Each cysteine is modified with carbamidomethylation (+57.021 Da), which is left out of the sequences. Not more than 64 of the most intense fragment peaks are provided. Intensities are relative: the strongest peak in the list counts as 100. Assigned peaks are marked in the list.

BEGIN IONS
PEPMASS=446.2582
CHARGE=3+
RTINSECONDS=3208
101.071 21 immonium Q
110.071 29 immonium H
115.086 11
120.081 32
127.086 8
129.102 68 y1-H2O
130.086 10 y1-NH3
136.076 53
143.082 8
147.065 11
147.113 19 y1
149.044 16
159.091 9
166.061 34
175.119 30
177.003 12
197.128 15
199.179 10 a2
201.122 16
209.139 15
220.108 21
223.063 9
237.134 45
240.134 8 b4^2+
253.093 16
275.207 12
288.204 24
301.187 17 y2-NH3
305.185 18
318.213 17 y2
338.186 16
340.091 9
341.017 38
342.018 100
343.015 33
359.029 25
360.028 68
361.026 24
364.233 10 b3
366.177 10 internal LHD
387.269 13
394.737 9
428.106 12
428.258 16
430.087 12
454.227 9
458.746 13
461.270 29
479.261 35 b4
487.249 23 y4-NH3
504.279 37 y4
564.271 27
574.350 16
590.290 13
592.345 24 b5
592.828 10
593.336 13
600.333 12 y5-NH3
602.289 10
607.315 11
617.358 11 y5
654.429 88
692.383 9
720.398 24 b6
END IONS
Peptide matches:
1) LLHDLQIGEK(carb)K (probable, 90%)
Modifications: carbamylation on K10 | Molecular formula: C59H101N17O18 | Error: +1.3 ppm | Share of listed intensity explained: 27% | Cleavages seen: 7 of 10 | Protein: RNA-binding protein 25 (RBM25, P49756) | Organism: Homo sapiens | Measured neutral mass: 1335.753 Da | Order not fixed by the main ion series: L1-H3, G8-E9

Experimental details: Sample from Homo sapiens. The protease here was trypsin. The measurements used Q Exactive HF as the mass spectrometer and HCD for fragmentation.